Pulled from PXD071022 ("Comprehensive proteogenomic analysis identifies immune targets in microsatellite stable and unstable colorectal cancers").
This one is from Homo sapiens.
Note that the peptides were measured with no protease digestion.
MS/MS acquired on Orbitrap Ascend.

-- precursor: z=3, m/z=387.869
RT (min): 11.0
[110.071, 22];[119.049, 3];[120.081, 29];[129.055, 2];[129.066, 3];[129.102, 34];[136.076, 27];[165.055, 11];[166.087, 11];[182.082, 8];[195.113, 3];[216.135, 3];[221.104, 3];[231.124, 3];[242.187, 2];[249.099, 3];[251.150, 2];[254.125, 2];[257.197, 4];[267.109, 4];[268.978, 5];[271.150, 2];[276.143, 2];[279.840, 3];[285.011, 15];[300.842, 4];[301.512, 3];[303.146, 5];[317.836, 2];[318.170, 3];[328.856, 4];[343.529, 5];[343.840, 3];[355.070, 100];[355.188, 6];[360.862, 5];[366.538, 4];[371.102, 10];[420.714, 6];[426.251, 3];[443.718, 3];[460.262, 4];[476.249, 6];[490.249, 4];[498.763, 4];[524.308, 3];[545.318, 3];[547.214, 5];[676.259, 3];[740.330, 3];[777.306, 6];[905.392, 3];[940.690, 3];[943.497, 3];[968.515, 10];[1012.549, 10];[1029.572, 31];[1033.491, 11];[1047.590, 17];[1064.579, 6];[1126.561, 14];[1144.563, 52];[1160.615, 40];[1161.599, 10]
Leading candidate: KKKTEDEHF (0.99)
PTMs: none; Elemental formula: C51H80N14O17; Calculated monoisotopic mass: 1160.5826 Da; Explained intensity: 24%; Bonds covered: 7 of 8; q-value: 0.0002; Source protein: Targeting protein for Xklp2 (TPX2, Q9ULW0); Protein's organism: Homo sapiens; Observed mass: 1160.585 Da; Order taken from the database: D6-E7
Peaks accounted for:
y1: 166.087
y2: 303.146
y4: 547.214
y5: 676.259
y6: 777.306
y8: 1033.491
b2: 257.197
b2++: 129.102
b8++: 498.763
b8-NH3++: 490.249
p: 1161.599
H immonium: 110.071
F immonium: 120.081